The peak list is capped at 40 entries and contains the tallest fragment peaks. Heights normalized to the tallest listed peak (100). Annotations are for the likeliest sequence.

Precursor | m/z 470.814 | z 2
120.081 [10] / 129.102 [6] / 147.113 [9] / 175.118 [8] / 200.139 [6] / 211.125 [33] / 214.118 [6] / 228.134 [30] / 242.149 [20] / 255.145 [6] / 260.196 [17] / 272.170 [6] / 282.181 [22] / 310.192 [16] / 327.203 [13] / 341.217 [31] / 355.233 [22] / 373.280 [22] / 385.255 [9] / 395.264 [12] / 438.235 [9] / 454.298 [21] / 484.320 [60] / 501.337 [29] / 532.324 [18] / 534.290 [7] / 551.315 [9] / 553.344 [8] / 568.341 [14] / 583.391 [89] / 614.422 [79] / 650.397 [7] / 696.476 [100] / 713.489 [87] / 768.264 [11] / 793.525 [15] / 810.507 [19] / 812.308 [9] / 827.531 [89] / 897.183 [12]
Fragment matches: 147.113 is y1+ +K; 260.196 is y2+ +I; 373.280 is y3+ +I; 501.337 is y4+ +Q; 614.422 is y5+ +L; 713.489 is y6+ +V; 827.531 is y7+ +N; 228.134 is b2+ +LN; 327.203 is b3+ +V; 568.341 is b5+ +LQ; 129.102 is y1-H2O+; 810.507 is y7-NH3+; 551.315 is b5-NH3+; 200.139 is a2+; 214.118 is int. NV; 242.149 is int. LQ; 341.217 is int. VLQ; 355.233 is int. LQI; 454.298 is int. VLQI
Match: LNVLQIIK (confidence 99%)
Modified residues: none; Chemical formula: C44H81N11O11; Monoisotopic mass: 939.6117 Da; Bonds covered: 7 of 7; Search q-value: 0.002; Protein: Signal recognition particle subunit SRP68 (PPAR00522_LOCUS10380, A0A7S0V0H2); Location: 19-26; Observed mass: 939.613 Da; Residues whose order the peaks leave open: none

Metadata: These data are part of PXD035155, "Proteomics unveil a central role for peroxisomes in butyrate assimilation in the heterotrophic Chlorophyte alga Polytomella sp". Sample from Polytomella sp. SAG 198.80. Experimental condition: strain: SAG 198.80; material: cells; medium: HBP medium with butyrate (1 gC/L); time: exponential growth phase. Proteolysis was carried out with trypsin. Source instrument: Q Exactive HF.